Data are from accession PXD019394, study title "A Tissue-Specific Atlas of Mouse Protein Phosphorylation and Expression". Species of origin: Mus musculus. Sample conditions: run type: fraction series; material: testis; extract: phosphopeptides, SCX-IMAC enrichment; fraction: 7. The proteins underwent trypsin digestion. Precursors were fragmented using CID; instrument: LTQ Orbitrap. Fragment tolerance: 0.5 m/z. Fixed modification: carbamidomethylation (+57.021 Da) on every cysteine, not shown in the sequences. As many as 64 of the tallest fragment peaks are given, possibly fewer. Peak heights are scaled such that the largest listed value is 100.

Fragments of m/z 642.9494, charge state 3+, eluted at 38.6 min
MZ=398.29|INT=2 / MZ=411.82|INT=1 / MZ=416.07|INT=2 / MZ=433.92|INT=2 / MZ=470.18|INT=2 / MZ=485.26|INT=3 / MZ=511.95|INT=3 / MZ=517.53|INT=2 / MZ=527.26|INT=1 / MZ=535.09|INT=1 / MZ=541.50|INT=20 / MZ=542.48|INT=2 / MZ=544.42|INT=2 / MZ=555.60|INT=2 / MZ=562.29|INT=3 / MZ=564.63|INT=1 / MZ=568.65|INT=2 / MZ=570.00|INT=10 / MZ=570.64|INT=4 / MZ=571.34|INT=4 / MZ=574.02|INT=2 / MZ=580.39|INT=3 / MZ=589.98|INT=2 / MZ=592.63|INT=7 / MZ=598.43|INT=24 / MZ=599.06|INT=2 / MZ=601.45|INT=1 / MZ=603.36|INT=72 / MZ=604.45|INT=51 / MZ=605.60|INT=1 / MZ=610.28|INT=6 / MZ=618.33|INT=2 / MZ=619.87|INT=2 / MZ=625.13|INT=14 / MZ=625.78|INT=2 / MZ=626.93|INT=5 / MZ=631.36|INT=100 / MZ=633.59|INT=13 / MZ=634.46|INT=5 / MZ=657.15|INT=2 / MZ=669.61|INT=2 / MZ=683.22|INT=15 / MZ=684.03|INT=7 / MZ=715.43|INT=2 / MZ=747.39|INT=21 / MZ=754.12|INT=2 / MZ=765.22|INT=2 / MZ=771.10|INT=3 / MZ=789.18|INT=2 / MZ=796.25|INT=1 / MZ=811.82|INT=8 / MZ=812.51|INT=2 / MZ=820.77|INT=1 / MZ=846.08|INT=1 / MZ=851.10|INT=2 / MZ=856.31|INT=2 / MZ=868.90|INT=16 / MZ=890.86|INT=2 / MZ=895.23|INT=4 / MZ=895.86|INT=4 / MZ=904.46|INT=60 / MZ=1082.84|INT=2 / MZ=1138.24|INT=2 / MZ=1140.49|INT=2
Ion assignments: b3 (398.29); b8-H3PO4++ (485.26); y5 (562.29); b9++ (570.00); b15+++ (603.36); b10++ (626.93); b11++ (683.22); b12++ (747.39); b13++ (811.82); b14++ (868.90); b15++ (904.46)
Interpretation: RLKS(+79.97)STS(+79.97)FANIQENAT (confidence 45%); else RLKSS(+79.97)TS(+79.97)FANIQENAT (confidence 20%); else RLKS(+79.97)ST(+79.97)SFANIQENAT (confidence 15%); else RLKSST(+79.97)S(+79.97)FANIQENAT (confidence 10%)
Observed mass: 1925.826 Da